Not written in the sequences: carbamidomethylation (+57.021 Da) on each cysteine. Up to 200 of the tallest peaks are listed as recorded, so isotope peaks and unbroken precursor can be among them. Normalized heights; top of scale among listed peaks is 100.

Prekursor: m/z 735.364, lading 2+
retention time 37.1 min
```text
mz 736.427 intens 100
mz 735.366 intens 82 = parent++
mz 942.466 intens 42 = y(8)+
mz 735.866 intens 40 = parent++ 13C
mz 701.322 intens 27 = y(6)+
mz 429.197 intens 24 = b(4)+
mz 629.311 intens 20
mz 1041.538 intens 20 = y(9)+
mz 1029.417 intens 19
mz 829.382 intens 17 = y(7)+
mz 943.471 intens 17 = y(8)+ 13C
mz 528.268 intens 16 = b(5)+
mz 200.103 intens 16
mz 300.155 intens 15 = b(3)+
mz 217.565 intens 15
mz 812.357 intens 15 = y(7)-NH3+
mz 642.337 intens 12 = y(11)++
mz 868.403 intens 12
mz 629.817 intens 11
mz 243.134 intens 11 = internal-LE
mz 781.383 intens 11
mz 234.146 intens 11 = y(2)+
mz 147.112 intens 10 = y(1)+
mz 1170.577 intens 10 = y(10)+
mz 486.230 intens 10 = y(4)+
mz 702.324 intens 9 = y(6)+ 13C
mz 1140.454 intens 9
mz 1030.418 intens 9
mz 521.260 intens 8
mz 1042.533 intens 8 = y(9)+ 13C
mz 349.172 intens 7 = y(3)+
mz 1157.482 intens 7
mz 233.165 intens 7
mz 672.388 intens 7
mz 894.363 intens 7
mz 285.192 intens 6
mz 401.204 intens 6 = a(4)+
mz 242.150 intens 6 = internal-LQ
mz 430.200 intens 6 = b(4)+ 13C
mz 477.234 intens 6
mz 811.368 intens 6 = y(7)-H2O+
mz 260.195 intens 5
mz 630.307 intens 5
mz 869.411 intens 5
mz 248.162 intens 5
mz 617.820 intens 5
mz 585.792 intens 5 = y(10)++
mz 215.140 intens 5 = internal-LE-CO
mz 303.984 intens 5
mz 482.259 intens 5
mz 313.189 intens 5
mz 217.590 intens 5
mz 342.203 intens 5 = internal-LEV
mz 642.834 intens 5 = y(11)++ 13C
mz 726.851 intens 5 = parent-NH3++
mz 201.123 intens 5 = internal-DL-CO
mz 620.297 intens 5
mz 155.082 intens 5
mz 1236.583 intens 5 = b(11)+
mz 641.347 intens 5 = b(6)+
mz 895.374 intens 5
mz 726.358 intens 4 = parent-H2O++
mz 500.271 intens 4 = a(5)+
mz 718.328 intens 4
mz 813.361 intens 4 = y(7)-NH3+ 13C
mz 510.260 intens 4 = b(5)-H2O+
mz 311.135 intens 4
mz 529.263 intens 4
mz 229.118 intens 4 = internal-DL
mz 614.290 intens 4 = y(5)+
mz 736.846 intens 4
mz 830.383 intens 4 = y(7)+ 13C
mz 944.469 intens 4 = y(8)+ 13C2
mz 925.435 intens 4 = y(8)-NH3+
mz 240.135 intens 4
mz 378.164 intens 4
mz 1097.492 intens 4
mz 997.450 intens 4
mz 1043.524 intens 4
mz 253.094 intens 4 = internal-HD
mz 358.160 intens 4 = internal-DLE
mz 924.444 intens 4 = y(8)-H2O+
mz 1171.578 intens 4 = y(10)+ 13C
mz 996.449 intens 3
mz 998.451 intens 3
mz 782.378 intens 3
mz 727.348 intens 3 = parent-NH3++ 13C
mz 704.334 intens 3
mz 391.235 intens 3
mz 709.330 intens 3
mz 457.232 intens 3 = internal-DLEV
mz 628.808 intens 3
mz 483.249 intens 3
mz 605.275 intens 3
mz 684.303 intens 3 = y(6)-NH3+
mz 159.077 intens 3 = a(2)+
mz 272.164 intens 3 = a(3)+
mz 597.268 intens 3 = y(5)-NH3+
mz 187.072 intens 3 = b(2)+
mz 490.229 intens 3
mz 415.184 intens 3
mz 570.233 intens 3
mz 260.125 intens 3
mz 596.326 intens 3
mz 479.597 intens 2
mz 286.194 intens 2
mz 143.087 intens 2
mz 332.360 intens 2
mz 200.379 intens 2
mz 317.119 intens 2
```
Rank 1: ADLEVLQSQHDSK
Confidence in the match: 99%
Modified residues: none
Intensity explained: 56%
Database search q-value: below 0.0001
Protein: Cingulin like 1 (CGNL1, G5E5V6)
Residues: 640-652
Precursor neutral mass: 1468.713 Da

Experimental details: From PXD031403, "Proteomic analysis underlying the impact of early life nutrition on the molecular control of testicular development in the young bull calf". Sample organism: Bos taurus. The sample: material: testes parenchyma. Proteolysis was carried out with trypsin. Mass spectrometer: Q Exactive. Fragmentation method: HCD.